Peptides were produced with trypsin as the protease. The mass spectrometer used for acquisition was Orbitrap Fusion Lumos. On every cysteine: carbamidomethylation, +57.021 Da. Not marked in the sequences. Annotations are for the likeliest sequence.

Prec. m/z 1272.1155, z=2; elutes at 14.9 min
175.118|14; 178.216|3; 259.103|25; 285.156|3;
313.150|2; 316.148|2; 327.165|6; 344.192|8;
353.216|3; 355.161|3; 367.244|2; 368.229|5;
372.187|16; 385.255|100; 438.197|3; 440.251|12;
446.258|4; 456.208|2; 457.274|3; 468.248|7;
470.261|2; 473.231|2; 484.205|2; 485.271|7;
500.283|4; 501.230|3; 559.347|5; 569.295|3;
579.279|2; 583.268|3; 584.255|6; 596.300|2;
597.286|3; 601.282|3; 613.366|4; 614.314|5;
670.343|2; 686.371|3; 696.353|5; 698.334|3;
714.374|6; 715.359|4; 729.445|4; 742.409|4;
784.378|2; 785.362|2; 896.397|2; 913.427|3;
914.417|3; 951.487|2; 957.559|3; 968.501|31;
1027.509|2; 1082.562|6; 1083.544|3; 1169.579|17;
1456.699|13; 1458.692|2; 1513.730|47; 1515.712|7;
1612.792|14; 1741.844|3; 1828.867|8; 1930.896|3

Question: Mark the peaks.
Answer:
* 175.118 = y1 +R
* 385.255 = y3 +PI
* 500.283 = y4 +D
* 613.366 = y5 +L
* 742.409 = y6 +E
* 968.501 = y8 +PE
* 1169.579 = y10 +SN
* 1456.699 = y12 +WT
* 1513.730 = y13 +G
* 1612.792 = y14 +V
* 1741.844 = y15 +E
* 1828.867 = y16 +S
* 259.103 = b3 +SGN
* 372.187 = b4 +L
* 485.271 = b5 +L
* 614.314 = b6 +E
* 715.359 = b7 +T
* 367.244 = y3-H2O
* 368.229 = y3-NH3
* 355.161 = b4-NH3
* 468.248 = b5-NH3
* 596.300 = b6-H2O
* 597.286 = b6-NH3
* 698.334 = b7-NH3
* 784.378 = b8-H2O
* 785.362 = b8-NH3
* 913.427 = b9-H2O
* 344.192 = a4
* 457.274 = a5
* 285.156 = internal GNL
* 316.148 = internal SEV
* 470.261 = internal NLLE
* 584.255 = internal PEELD

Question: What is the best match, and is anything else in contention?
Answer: SGNLLETSEVGWTSNPEELDPIR (99%)

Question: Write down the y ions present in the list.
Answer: y1, y3, y4, y5, y6, y8, y10, y12, y13, y14, y15 and y16.

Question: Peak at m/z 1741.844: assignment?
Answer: m/z 1741.844 is assigned as y15, that is, the last 15 residues (EVGWTSNPEELDPIR), charge 1+.

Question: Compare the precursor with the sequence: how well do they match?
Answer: Computed m/z 1272.1166, giving -0.9 ppm error.